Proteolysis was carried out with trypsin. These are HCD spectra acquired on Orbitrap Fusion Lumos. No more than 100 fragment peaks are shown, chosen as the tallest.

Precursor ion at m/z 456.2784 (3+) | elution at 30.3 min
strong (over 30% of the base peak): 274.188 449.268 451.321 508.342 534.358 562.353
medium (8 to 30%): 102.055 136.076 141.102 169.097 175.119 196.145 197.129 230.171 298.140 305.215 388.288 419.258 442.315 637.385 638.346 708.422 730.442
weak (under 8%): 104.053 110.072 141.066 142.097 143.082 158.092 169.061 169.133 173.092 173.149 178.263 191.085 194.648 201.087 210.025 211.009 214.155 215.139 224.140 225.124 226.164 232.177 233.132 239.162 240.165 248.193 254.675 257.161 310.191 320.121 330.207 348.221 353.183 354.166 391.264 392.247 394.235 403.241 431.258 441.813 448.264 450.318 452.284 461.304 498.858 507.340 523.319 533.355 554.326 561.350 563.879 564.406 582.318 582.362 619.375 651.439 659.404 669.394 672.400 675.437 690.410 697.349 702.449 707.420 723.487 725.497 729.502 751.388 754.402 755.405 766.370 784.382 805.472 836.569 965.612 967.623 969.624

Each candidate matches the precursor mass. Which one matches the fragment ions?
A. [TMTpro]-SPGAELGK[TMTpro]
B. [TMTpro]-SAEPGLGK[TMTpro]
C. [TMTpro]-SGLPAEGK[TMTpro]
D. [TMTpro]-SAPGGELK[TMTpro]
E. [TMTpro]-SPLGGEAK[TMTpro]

Pick C, [TMTpro]-SGLPAEGK[TMTpro]. Matched b and y ions by option: 5 for A, 5 for B, 13 for C, 4 for D and 5 for E.

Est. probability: 0.99
Peak labels: 102.055 -> immonium E | 141.102 -> internal PA-CO | 169.097 -> internal PA | 173.092 -> internal AE-CO | 201.087 -> internal AE | 226.164 -> y1^2 | 254.675 -> y2^2 | 298.140 -> internal PAE | 305.215 -> cleaved tag | 310.191 -> y3-H2O^2 | 392.247 -> b1 | 394.235 -> y5-H2O^2 | 403.241 -> y5^2 | 431.258 -> b2-H2O | 449.268 -> b2 | 451.321 -> y1 | 508.342 -> y2 | 534.358 -> a3 | 562.353 -> b3 | 619.375 -> y3-H2O | 637.385 -> y3 | 659.404 -> b4 | 690.410 -> y4-H2O | 702.449 -> a5 | 708.422 -> y4 | 730.442 -> b5 | 805.472 -> y5